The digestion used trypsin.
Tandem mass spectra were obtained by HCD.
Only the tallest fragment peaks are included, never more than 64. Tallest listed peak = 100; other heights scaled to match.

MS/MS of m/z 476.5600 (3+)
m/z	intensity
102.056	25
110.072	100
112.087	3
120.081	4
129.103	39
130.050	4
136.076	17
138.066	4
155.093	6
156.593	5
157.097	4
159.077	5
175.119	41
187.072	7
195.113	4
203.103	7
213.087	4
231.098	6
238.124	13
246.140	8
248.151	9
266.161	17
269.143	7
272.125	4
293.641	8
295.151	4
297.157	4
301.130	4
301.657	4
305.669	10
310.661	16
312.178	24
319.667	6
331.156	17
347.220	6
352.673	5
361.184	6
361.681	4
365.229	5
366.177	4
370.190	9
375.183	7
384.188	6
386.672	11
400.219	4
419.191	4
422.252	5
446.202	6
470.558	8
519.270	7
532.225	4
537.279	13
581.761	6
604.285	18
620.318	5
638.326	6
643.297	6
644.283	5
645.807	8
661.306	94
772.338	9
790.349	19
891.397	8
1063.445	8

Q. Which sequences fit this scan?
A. HKVGDTEGEYHR (prob. 0.99)

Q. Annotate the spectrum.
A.
- immonium E, 102.056
- immonium H, 110.072
- immonium R-NH3, 112.087
- int VG-CO, 129.103
- immonium Y, 136.076
- y2^2, 156.593
- int VG, 157.097
- int EG-CO, 159.077
- y1, 175.119
- int EG, 187.072
- int TE-CO, 203.103
- int TE-H2O, 213.087
- int TE, 231.098
- y3^2, 238.124
- b2-H2O, 248.151
- b2, 266.161
- b5^2, 269.143
- int VGD, 272.125
- y4-H2O^2, 293.641
- y2-NH3, 295.151
- int YH, 301.130
- b6-H2O^2, 310.661
- y2, 312.178
- b6^2, 319.667
- y5^2, 331.156
- b3-H2O, 347.220
- b3, 365.229
- b7-H2O^2, 375.183
- b7^2, 384.188
- y6-H2O^2, 386.672
- int KVGD, 400.219
- b4, 422.252
- y7^2, 446.202
- parent-H2O^3, 470.558
- b5-H2O, 519.270
- y9^2, 532.225
- b5, 537.279
- y10^2, 581.761
- y4, 604.285
- b6-H2O, 620.318
- b6, 638.326
- y5-H2O, 643.297
- y5-NH3, 644.283
- y11^2, 645.807
- y5, 661.306
- y6-H2O, 772.338
- y6, 790.349
- y7, 891.397
- y9, 1063.445

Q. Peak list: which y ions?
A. y1, y2, y3, y4, y5, y6, y7, y9, y10 and y11.

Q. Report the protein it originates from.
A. A-kinase anchor protein 4 (AKAP4, Q5JQC9), residues 138 to 149.

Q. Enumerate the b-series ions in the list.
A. b2, b3, b4, b5, b6 and b7.

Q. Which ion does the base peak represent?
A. Peak at m/z 110.072, assigned immonium H: the immonium ion of histidine.